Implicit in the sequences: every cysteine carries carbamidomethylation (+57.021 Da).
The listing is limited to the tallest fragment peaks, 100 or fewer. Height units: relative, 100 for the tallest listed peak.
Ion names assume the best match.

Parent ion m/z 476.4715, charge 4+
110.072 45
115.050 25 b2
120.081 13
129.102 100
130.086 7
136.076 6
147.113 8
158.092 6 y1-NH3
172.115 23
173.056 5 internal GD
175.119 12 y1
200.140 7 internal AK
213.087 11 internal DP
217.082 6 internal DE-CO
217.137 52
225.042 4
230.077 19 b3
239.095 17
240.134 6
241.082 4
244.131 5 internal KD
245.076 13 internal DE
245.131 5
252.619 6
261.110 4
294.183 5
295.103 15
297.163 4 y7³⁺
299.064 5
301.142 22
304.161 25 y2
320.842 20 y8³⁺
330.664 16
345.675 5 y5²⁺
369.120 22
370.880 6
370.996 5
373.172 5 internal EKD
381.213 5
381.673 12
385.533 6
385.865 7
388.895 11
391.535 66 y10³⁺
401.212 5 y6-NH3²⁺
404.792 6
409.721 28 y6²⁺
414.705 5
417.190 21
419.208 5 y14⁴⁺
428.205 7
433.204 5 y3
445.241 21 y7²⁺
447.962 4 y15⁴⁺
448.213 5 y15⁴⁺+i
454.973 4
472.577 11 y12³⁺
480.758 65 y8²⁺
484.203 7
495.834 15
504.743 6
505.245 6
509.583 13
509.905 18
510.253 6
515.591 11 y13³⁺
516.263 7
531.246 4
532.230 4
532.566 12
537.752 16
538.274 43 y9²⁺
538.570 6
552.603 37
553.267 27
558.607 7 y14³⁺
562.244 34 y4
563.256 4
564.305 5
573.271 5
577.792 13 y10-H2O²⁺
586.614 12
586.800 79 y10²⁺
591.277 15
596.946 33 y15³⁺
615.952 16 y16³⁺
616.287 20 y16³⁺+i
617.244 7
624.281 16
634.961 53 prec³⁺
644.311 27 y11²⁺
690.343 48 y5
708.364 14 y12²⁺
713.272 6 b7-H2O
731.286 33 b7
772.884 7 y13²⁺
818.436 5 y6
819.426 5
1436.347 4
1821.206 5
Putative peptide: GGDEEKDPDAAKKEEER - 0.99
Modifications: none
Chemical formula: C76H123N23O34
Calculated monoisotopic mass: 1901.8603 Da
Error: -1.8 ppm
Backbone bonds with an ion: 16 of 16
Species: Homo sapiens
Measured neutral mass: 1901.857 Da
Order not shown by the fragments: none

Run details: The origin of the sample is Homo sapiens. Dissociation method: HCD.